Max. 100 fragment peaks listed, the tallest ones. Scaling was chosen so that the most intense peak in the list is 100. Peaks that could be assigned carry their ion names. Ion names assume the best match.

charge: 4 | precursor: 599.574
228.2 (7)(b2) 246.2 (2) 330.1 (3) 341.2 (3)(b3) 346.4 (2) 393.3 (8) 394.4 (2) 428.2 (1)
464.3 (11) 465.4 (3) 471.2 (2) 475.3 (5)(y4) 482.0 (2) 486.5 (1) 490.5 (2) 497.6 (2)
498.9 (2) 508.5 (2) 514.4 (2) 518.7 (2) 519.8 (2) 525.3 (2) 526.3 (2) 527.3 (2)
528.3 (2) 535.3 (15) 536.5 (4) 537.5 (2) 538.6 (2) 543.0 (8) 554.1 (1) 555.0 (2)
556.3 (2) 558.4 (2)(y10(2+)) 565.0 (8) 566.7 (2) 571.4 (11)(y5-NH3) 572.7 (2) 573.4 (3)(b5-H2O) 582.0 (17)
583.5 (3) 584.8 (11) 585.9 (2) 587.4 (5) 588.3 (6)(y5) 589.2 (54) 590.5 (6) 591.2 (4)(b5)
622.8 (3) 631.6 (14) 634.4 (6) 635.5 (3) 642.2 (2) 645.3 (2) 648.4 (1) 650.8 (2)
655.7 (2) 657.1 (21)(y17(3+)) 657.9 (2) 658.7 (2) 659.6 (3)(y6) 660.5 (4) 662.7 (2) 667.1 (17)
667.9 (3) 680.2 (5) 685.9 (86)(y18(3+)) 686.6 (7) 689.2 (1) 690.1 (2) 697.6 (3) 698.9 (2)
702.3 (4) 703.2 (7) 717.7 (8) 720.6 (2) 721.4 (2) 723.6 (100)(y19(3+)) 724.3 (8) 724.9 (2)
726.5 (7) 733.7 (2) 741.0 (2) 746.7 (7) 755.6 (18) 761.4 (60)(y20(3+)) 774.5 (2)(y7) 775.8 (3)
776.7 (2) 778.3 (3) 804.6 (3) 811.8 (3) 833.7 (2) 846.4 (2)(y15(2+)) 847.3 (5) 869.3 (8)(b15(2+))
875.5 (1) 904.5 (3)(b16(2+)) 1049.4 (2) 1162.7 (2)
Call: [Carbamyl]-ALLSYLHSSHQDLLDALEAKK
Assignment confidence: medium
Other candidates: none in contention
Precursor neutral mass: 2394.267 Da

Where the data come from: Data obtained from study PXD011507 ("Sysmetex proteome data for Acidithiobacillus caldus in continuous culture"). The sample was prepared from Acidithiobacillus caldus. Sample conditions: strain: DSM 8584; genome: GCF_000175575.2; setting: axenic continuous culture, 38 °C; medium: Mackintosh basal salt medium with 5 mM potassium tetrathionate, pH 2.0. Proteins were cut into peptides with trypsin. Data were collected with CID fragmentation on LTQ Orbitrap Elite. Fragment tolerance: 0.5 m/z.